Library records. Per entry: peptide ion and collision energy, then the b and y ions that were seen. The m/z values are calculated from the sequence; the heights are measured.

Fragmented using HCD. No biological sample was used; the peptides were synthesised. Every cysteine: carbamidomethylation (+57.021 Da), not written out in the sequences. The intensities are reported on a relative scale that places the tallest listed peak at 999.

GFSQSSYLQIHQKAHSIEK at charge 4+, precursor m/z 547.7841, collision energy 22
147.113 21 y1
205.097 244 b2
292.129 85 b3
420.188 21 b4
470.764 21 y8++
477.940 21 y12+++
507.220 21 b5
532.295 74 y13+++
561.306 191 y14+++
590.316 638 y15+++
595.836 32 y10++
633.002 191 y16+++
659.865 53 y11++
662.013 999 y17+++
716.407 64 y12++
797.939 53 y13++
841.455 64 y14++
884.971 276 y15++

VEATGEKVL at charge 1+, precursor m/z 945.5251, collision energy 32
229.118 280 b2
300.155 170 b3
359.265 360 y3
458.225 90 b5
545.329 140 y5
587.267 410 b6
646.377 120 y6
715.362 340 b7
717.414 190 y7
814.430 999 b8

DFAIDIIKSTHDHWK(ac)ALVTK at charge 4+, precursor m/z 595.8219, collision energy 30
147.113 50 y1
248.160 80 y2
263.103 220 b2
334.140 80 b3
342.203 30 y8+++
460.313 10 y4
512.801 50 y8++
531.350 30 y5
569.318 40 y14+++
570.314 30 y9++
607.012 70 y15+++
638.844 10 y10++
645.355 250 y16+++
683.049 330 y17+++
689.367 30 y11++
706.728 999 y18+++
732.883 130 y12++
755.751 10 y19+++
796.931 160 y13++
853.473 160 y14++
887.535 40 y7
910.015 50 y15++
967.528 170 y16++

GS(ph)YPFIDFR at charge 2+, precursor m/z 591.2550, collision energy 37
175.119 170 y1
322.187 919 y2
397.713 120 y6++
437.214 120 y3
550.298 240 y4
697.367 450 y5
794.420 999 y6

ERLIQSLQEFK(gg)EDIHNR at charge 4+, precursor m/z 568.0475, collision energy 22
175.119 10 y1
213.614 30 y3++
270.156 200 y4++
289.162 30 y2
320.692 110 b5++
327.670 20 y5++
364.208 190 b6++
391.532 10 y8+++
392.191 20 y6++
399.235 30 b3
420.751 110 b7++
426.221 50 y3
434.546 30 y9+++
477.232 140 y10+++
484.780 100 b8++
512.319 130 b4
513.260 100 y7++
514.927 110 y11+++
539.305 20 y4
543.938 70 y12+++
549.301 90 b9++
586.624 20 y13+++
586.794 390 y8++
640.378 140 b5
651.315 629 y9++
654.332 20 y5
715.345 999 y10++
727.410 340 b6
743.904 10 b11++
771.887 90 y11++
783.374 20 y6
815.403 180 y12++
840.494 130 b7
865.939 90 b13++
879.432 20 y13++
968.552 30 b8
1097.595 10 b9

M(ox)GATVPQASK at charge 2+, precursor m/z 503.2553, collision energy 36
147.113 50 y1
205.064 300 b2
234.145 90 y2
265.650 20 y5++
276.101 160 b3
305.182 170 y3
377.149 30 b4
433.241 30 y4
476.217 10 b5
530.293 999 y5
629.362 100 y6
730.409 150 y7
801.446 50 y8
858.468 70 y9

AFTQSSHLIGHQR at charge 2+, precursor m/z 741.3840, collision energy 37
175.119 250 y1
219.113 290 b2
303.178 230 y2
320.160 120 b3
440.236 100 y3
497.258 999 y4
517.778 110 y9++
610.342 669 y5
632.331 110 y11++
723.426 450 y6
759.342 150 b7
860.485 350 y7
872.426 140 b8
947.517 400 y8
1034.549 589 y9
1162.608 230 y10
1263.655 220 y11

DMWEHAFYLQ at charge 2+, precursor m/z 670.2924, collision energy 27
147.076 999 y1
247.075 30 b2
260.160 380 y2
423.224 60 y3
540.716 40 b8++
699.255 110 b5
770.293 280 b6
778.388 20 y6
907.431 30 y7
917.361 509 b7
1080.424 819 b8
1093.510 80 y8
1193.508 450 b9

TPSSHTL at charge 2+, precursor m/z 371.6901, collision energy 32
199.108 270 b2
233.150 380 y2
255.619 609 b5++
321.166 999 y6++
370.208 400 y3
457.241 350 y4
510.231 410 b5
544.273 979 y5
641.325 370 y6

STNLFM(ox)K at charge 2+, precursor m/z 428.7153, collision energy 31
147.113 287 y1
189.087 700 b2
294.148 941 y2
303.130 161 b3
385.199 23 y6++
416.214 46 b4
441.217 999 y3
554.301 436 y4
668.344 666 y5
769.391 57 y6

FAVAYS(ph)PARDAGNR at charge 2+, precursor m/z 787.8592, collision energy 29
175.119 200 y1
219.113 230 b2
318.181 170 b3
346.183 50 y3
389.218 100 b4
417.220 999 y4
428.723 859 y8++
512.222 90 y9++
532.247 200 y5
593.754 60 y10++
629.272 160 y11++
678.806 140 y12++
688.349 50 y6
714.325 50 y13++
856.438 330 y8
1023.437 50 y9
1043.471 80 b9
1158.498 170 b10

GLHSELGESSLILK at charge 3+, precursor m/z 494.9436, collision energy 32
147.113 779 y1
171.113 589 b2
187.144 60 y3++
260.197 619 y2
308.172 230 b3
373.281 320 y3
395.204 60 b4
486.365 280 y4
524.246 509 b5
573.397 360 y5
637.330 310 b6
660.429 999 y6
694.352 380 b7
789.472 220 y7
823.394 180 b8
846.493 310 y8

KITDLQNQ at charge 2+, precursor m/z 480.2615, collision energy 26
147.076 519 y1
242.186 240 b2
261.119 699 y2
343.234 270 b3
350.205 230 b6++
458.261 290 b4
571.345 569 b5
699.404 999 b6
813.446 350 b7